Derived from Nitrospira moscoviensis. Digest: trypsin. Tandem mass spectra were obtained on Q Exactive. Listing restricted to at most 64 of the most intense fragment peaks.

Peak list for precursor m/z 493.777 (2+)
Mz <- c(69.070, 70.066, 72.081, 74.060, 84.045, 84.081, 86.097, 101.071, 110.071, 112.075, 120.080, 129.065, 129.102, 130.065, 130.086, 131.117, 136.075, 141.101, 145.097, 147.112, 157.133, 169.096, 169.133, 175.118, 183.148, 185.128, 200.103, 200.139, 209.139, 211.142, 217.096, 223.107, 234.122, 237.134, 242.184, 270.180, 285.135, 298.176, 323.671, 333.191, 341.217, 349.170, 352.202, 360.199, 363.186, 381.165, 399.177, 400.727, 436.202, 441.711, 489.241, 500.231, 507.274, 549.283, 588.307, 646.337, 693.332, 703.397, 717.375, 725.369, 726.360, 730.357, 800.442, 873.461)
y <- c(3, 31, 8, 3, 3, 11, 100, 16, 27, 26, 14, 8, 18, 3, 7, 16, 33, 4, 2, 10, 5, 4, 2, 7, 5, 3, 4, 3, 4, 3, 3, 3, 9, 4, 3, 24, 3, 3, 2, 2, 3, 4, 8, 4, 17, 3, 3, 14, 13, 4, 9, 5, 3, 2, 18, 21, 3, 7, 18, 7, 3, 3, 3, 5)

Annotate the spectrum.
147.11	y1 +K
349.17	y3 +SD
436.20	y4 +S
549.28	y5 +I
646.34	y6 +P
323.67	y6^2
717.38	y7 +A
873.46	y8 +K[+27.9949]
270.18	b2 +IK[+27.9949]
341.22	b3 +A
129.10	y1-18
130.09	y1-17
242.18	a2
298.18	internal-PIS
500.23	internal-PISSD
70.07	imm(P)
84.08	imm(K-17)
86.10	imm(L/I)

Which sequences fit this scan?
IK[+27.9949]APISSDK
Certainty: 85%
Alternative assignments: something unlisted 15%

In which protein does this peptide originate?
Plastocyanin-like domain-containing protein (NITMOv2_3660, A0A0K2GHG0), residues 559 to 567.